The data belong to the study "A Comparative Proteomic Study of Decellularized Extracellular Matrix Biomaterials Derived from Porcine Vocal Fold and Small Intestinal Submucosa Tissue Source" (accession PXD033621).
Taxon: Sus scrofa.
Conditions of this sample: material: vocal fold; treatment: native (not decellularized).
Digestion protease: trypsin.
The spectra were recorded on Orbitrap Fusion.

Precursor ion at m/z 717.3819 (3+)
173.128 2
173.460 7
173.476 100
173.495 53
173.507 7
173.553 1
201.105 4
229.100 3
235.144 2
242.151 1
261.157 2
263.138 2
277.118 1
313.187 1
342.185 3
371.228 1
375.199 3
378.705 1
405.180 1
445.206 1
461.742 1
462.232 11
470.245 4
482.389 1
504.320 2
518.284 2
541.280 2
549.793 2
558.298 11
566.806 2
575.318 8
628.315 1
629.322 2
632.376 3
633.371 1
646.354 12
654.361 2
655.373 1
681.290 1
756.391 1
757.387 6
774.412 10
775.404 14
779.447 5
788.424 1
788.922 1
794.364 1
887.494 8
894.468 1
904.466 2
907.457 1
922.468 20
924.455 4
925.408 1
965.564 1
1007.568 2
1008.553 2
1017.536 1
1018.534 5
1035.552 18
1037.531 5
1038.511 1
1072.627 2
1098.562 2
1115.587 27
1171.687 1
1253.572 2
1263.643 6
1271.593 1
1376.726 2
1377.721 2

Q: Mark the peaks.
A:
y2	261.157
y3	375.199
y4	462.232
y5	575.318
y6	646.354
y7	774.412
y8	887.494
y9	1018.534
y10	1115.587
y10(2+)	558.298
b3	371.228
b6	775.404
b7	922.468
b7(2+)	461.742
b8	1035.552
b8(2+)	518.284
b9(2+)	566.806
b10	1263.643
b11	1376.726
b13(2+)	788.424
y4-17	445.206
y7-18	756.391
y7-18(2+)	378.705
y10-17	1098.562
y10-17(2+)	549.793
b5-18	629.322
b6-18	757.387
b7-18	904.466
b8-18	1017.536
a7	894.468
int(PM-28)	201.105
int(PM)	229.100
int(LQ)	242.151
int(EF)	277.118
int(LQA)	313.187
int(LPM)	342.185
int(FEQ)	405.180
int(PMLQ)	470.245
int(PMLQA)	541.280
int(PMLQAI)	654.361
b13(2+) isotope	788.922
b11 isotope	1377.721

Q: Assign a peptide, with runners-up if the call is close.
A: KIEFEQFLPMLQAISNNK [99%]

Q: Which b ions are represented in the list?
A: b3, b6, b7, b8, b9, b10, b11 and b13.

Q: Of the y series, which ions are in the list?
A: y2, y3, y4, y5, y6, y7, y8, y9 and y10.

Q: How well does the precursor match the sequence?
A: Calculation gives m/z 717.3820, hence an error of -0.1 ppm.

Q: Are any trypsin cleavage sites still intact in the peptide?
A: Yes; the enzyme missed 1, after K1.